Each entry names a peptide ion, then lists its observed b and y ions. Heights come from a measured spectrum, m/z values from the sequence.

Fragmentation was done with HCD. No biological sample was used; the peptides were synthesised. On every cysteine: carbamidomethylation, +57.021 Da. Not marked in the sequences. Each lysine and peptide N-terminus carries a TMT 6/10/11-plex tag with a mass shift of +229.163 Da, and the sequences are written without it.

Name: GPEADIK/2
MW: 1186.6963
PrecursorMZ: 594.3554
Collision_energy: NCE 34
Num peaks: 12
287.192 33 b1
376.276 42 y1
451.263 7 y6^2
489.360 100 y2
513.287 21 b3
584.324 10 b4
604.387 15 y3
675.424 18 y4
699.351 89 b5
804.466 3 y5
812.435 12 b6
901.519 21 y6

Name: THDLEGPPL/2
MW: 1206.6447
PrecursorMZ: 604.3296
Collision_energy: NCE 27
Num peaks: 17
229.155 19 y2
326.207 74 y3
331.218 1 b1
348.698 8 b4^2
383.229 26 y4
413.219 3 b5^2
441.730 52 b6^2
468.277 4 b2
490.256 100 b7^2
512.271 3 y5
538.782 13 b8^2
583.304 15 b3
625.356 1 y6
696.388 13 b4
825.430 36 b5
882.452 56 b6
979.505 3 b7

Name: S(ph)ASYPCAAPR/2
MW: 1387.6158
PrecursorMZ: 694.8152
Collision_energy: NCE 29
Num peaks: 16
175.119 31 y1
272.172 42 y2
343.209 14 y3
397.169 55 b1
414.246 11 y4
468.206 7 b2
555.238 8 b3
574.277 3 y5
671.329 100 y6
718.301 29 b4
834.393 19 y7
921.425 19 y8
975.384 4 b6
992.462 37 y9
1046.422 9 b7
1117.459 23 b8

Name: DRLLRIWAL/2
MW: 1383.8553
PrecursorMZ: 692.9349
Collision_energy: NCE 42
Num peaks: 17
132.102 40 y1
203.139 26 y2
345.197 91 b1
389.218 12 y3
442.287 100 b5^2
442.789 35 y7^2
498.829 32 b6^2
501.298 33 b2
520.840 89 y8^2
591.869 46 b7^2
614.382 35 b3
627.388 89 b8^2
658.404 28 y5
727.466 26 b4
771.488 26 y6
884.572 49 y7
1040.673 18 y8

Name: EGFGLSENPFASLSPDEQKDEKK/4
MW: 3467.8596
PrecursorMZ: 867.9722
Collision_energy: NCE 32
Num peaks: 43
359.213 4 b1
367.270 2 y2^2
376.276 5 y1
416.234 3 b2
431.792 14 y3^2
488.311 2 y6^3
489.305 1 y4^2
531.326 11 y7^3
563.303 9 b3
602.019 18 y9^3
620.324 20 b4
631.029 17 y10^3
667.934 2 y5^2
668.724 7 y11^3
697.735 11 y12^3
721.414 9 y13^3
731.963 6 y6^2
733.408 46 b5
733.534 3 y2
770.437 3 y14^3
796.485 21 y7^2
802.788 60 y15^3
820.440 23 b6
840.802 7 y16^3
853.998 6 y8^2
862.576 8 y3
883.816 2 y17^3
902.525 100 y9^2
912.827 2 y18^3
946.041 92 y10^2
949.483 39 b7
977.603 2 y4
1002.583 33 y11^2
1046.099 75 y12^2
1063.526 92 b8
1081.617 66 y13^2
1155.151 20 y14^2
1203.678 29 y15^2
1260.699 3 y16^2
1304.153 2 b20^2
1307.647 2 b10
1378.684 3 b11
1465.716 2 b12

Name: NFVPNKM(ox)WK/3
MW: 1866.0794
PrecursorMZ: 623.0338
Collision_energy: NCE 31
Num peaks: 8
344.213 20 b1
491.282 40 b2
562.355 40 y2
579.855 20 b6^2
590.350 80 b3
639.376 60 y6^2
687.403 100 b4
688.910 20 y7^2

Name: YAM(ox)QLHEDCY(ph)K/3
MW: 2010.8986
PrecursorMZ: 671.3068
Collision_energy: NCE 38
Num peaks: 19
376.276 68 y1
390.172 10 y3^2
393.234 29 b1
447.685 4 y4^2
464.271 63 b2
495.257 27 b6^2
559.779 14 b7^2
580.736 99 y6^2
611.306 55 b3
619.305 47 y2
637.278 14 y7^2
739.365 80 b4
779.336 69 y3
852.449 49 b5
894.363 100 y4
989.508 3 b6
1023.406 40 y5
1160.464 22 y6
1273.549 4 y7

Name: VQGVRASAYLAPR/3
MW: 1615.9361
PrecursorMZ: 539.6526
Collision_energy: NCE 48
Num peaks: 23
172.108 3 y3^2
175.119 100 y1
272.172 42 y2
329.239 49 b1
343.209 23 y3
385.248 12 b5^2
420.766 4 b6^2
456.293 25 y4
457.297 51 b2
464.282 14 b7^2
499.801 33 b8^2
502.785 4 y9^2
514.319 71 b3
580.830 9 y11^2
581.333 27 b9^2
613.387 23 b4
619.356 18 y5
637.875 8 b10^2
690.393 13 y6
777.425 19 y7
848.462 19 y8
1160.653 5 y11
1161.658 10 b9

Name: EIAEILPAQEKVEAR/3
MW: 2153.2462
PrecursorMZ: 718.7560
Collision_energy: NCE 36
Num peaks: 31
175.119 25 y1
246.156 60 y2
359.213 43 b1
375.199 5 y3
416.266 12 y5^2
472.297 25 b2
474.267 5 y4
543.334 25 b3
544.817 2 y7^2
628.862 62 y9^2
672.377 100 b4
685.404 15 y10^2
741.946 10 y11^2
785.461 80 b5
806.467 8 y12^2
831.525 5 y5
841.000 8 b11^2
841.986 20 y13^2
890.535 8 b12^2
898.545 62 b6
955.056 32 b13^2
960.568 8 y6
990.575 15 b14^2
1066.635 2 b8
1088.626 8 y7
1159.663 10 y8
1256.716 80 y9
1323.736 2 b10
1369.800 15 y10
1482.884 5 y11
1611.927 2 y12